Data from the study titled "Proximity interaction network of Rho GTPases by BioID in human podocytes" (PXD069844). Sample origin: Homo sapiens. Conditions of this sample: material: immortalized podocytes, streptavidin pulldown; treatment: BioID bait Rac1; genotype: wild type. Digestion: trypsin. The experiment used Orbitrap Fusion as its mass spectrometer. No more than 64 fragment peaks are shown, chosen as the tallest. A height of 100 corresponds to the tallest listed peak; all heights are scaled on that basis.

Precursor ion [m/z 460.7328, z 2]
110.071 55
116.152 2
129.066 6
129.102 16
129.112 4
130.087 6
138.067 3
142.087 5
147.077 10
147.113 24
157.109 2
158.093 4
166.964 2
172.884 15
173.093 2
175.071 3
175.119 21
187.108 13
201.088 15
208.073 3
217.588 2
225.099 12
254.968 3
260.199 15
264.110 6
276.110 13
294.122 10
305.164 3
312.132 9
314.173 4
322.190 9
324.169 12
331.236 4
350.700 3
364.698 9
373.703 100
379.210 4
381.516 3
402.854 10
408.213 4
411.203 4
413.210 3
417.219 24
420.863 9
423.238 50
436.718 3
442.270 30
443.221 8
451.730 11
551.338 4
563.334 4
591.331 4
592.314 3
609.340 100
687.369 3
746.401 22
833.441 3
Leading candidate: SSHK(+58.01)TFR (prob. 75%); or none of these (prob. 25%)
Marked peaks:
| m/z | ion |
|---|---|
| 110.071 | Imm-H |
| 147.077 | a2 |
| 157.109 | y1-H2O |
| 158.093 | y1-NH3 |
| 175.071 | b2 |
| 175.119 | y1 |
| 225.099 | int(SH) |
| 294.122 | b3-H2O |
| 305.164 | y2-NH3 |
| 312.132 | b3 |
| 322.190 | y2 |
| 324.169 | int(HK(+58.01)) |
| 364.698 | y5-H2O 2+ |
| 373.703 | y5 2+ |
| 408.213 | y6-H2O 2+ |
| 411.203 | int(SHK(+58.01)) |
| 417.219 | y6 2+ |
| 423.238 | y3 |
| 451.730 | precursor-H2O 2+ |
| 591.331 | y4-H2O |
| 592.314 | y4-NH3 |
| 609.340 | y4 |
| 746.401 | y5 |
| 833.441 | y6 |